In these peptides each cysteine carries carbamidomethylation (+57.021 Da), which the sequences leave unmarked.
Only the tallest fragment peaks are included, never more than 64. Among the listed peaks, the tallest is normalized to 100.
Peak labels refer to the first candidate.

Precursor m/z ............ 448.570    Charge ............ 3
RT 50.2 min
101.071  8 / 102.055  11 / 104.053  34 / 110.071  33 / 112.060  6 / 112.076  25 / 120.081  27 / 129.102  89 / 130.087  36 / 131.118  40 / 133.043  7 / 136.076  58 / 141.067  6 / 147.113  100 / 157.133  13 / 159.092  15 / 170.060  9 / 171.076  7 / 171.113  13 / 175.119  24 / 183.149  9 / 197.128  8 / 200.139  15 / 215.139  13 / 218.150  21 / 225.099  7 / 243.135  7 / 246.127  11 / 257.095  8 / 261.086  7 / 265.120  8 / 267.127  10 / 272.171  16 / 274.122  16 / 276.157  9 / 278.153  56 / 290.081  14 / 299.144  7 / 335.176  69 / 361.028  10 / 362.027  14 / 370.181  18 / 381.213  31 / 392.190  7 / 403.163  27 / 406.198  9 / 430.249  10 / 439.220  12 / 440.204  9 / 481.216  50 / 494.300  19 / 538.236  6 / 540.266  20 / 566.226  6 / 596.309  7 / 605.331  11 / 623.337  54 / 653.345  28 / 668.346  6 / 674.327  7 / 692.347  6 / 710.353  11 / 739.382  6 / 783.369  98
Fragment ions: Q immonium at 101.071 | E immonium at 102.055 | H immonium at 110.071 | y1-H2O at 129.102 | y1-NH3 at 130.087 | Y immonium at 136.076 | y1 at 147.113 | b2 at 225.099 | y2 at 276.157 | y3 at 439.220 | b4 at 481.216 | y4 at 540.266 | y5 at 653.345 | b6-NH3 at 674.327
Ranking:
1) HSQQPLITYEK, high
Theoretical neutral mass: 1342.6881 Da | Intensity explained: 35% | Species: Mus musculus | Neutral mass: 1342.688 Da
Likely interfering peptide: LCELYAK, charge 2, m/z 448.73; its peaks: y2 at 218.150 | b2 at 274.122 | y3 at 381.213 | b3 at 403.163 | y4 at 494.300 | y5 at 623.337 | y6 at 783.369

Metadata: Sample organism: Mus musculus. The proteins had been digested by trypsin.